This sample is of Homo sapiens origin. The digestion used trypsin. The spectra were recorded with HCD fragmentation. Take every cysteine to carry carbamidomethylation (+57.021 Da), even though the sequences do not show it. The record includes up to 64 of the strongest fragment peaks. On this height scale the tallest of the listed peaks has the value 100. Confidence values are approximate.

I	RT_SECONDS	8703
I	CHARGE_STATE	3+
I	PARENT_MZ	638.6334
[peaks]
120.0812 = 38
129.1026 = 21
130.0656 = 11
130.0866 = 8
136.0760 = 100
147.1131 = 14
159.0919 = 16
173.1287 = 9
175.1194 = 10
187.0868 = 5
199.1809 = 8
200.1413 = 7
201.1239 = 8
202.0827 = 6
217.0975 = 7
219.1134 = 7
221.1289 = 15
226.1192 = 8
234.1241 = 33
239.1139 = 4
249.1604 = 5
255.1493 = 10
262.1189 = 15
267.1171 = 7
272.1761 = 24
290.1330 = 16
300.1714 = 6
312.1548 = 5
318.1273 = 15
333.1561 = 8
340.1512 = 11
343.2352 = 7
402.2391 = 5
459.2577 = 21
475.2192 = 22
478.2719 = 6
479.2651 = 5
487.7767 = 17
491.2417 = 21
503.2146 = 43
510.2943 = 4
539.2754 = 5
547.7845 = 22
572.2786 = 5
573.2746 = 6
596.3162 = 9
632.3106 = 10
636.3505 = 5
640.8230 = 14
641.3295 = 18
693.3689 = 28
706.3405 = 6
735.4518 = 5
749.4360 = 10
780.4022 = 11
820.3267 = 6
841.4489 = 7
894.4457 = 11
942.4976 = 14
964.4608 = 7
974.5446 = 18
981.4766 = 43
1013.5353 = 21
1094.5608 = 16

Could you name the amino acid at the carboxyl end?
It is lysine (K).

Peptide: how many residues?
17 residues in total.

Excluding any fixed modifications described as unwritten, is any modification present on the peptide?
Yep: cyclisation to pyroglutamate on the N-terminus.

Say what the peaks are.
147.1131 y1; 402.2391 y4; 459.2577 y5; 596.3162 y6; 693.3689 y7; 780.4022 y8; 894.4457 y9; 981.4766 y10; 491.2417 y10^2+; 1094.5608 y11; 547.7845 y11^2+; 640.8230 y12^2+; 706.3405 y13^2+; 340.1512 b3; 503.2146 b4; 129.1026 y1-H2O; 130.0866 y1-NH3; 200.1413 y2-H2O; 201.1239 y2-NH3; 221.1289 y5-H2O^2+; 539.2754 y11-NH3^2+; 632.3106 y12-NH3^2+; 312.1548 a3; 475.2192 a4; 202.0827 int SN; 272.1761 int WL-CO; 290.1330 int MW-CO; 300.1714 int WL; 318.1273 int MW; 136.0760 immonium Y; 159.0919 immonium W; 641.3295 y12^2+ 13C

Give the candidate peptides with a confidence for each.
[-17.0265]-QDLYMWLSNSPHGPSAK
Confidence in the match: 99%